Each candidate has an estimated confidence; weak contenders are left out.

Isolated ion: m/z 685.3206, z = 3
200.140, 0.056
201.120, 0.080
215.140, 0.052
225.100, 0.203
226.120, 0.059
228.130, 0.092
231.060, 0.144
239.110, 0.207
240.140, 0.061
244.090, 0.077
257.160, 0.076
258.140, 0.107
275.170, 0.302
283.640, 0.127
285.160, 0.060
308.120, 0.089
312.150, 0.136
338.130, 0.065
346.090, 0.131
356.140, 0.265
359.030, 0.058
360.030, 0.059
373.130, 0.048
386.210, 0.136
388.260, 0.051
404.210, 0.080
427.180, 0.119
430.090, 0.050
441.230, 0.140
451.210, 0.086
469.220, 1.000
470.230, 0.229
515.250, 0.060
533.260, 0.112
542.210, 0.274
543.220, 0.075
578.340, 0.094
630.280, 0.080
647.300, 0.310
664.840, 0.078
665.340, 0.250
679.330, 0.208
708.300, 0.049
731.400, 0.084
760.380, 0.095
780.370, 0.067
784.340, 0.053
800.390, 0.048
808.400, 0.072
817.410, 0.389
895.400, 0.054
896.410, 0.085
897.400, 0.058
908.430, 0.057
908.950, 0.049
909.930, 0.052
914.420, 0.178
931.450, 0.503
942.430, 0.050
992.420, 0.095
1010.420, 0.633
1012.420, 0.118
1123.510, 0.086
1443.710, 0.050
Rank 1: HSMLPVDDDINGLNEEQK
Conf.: 99%
Calculated mass: 2052.9422 Da; Mass error: -1.1 ppm; From protein: Isovaleryl-CoA dehydrogenase, mitochondrial (Ivd, P12007); Taxon: Rattus norvegicus; Observed mass: 2052.940 Da; Specificity: one end was not made by the enzyme
Peak labels:
469.22  b4
1010.42  b9
931.45  y8
817.41  y7
647.30  y5
275.17  y2
542.21  internal PVDDD
356.14  b3
665.34  b6
679.33  precursor-H2O^3+
225.10  b2
914.42  y8-NH3
231.06  internal DD
441.23  a4
386.21  y3-H2O
346.09  internal DDD
283.64  b5^2+
427.18  internal PVDD
533.26  y4
258.14  y2-NH3
992.42  b9-H2O
760.38  y6
451.21  b4-H2O
1123.51  b10
630.28  y5-NH3
404.21  y3
257.16  y2-H2O
780.37  b7
338.13  b3-H2O
515.25  y4-H2O
895.40  b8
800.39  y7-NH3

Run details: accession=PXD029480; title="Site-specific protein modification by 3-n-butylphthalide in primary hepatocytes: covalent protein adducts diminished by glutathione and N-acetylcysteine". The analysed material came from Rattus norvegicus. For digestion, trypsin was used. The peptides were measured on Q Exactive HF-X.